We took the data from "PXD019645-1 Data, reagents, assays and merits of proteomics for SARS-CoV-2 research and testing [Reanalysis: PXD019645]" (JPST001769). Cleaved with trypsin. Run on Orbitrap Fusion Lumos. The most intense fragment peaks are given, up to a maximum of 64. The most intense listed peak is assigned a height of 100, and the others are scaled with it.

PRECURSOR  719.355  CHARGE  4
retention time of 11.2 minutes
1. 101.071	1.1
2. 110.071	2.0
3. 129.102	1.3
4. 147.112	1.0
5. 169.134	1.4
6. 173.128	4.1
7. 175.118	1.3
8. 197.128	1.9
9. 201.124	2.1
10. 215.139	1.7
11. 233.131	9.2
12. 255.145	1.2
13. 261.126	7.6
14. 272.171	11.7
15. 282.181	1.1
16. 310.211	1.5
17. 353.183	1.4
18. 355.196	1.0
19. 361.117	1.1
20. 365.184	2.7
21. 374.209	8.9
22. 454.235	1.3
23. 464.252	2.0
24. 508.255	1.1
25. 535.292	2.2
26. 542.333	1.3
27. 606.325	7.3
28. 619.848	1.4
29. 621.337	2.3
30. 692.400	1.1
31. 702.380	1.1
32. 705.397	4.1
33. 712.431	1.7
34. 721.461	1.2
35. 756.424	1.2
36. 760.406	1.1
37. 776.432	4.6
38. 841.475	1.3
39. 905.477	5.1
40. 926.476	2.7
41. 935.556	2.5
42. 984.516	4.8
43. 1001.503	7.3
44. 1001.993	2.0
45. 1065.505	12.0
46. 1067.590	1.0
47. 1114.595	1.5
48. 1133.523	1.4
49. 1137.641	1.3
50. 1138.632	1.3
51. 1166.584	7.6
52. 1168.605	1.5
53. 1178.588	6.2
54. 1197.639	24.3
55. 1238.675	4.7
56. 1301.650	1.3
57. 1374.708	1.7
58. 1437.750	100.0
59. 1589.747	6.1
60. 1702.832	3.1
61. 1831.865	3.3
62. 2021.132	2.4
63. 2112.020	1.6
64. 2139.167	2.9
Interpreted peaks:
| m/z | ion |
|---|---|
| 175.118 | y1 +R |
| 760.406 | y6 |
| 1133.523 | y9 +EED |
| 1589.747 | y14 |
| 1702.832 | y15 +L |
| 1831.865 | y16 +E |
| 1001.503 | y18++ +GL |
| 2112.020 | y19-H2O |
| 353.183 | b3-H2O |
| 215.139 | a2 |
| 101.071 | imm. Q |
| 110.071 | imm. H |
Candidates:
1. ELQTC[Carbamidomethyl]LQGLELGAAEKEEDYHTALR: probable, 90%
Modified residues: carbamidomethylation on C5; Monoisotopic mass: 2873.3865 Da; Precursor neutral mass: 2873.391 Da; Residues whose order the peaks leave open: E1-Q7, G8-L9, G12-K16, E17-D19, Y20-L24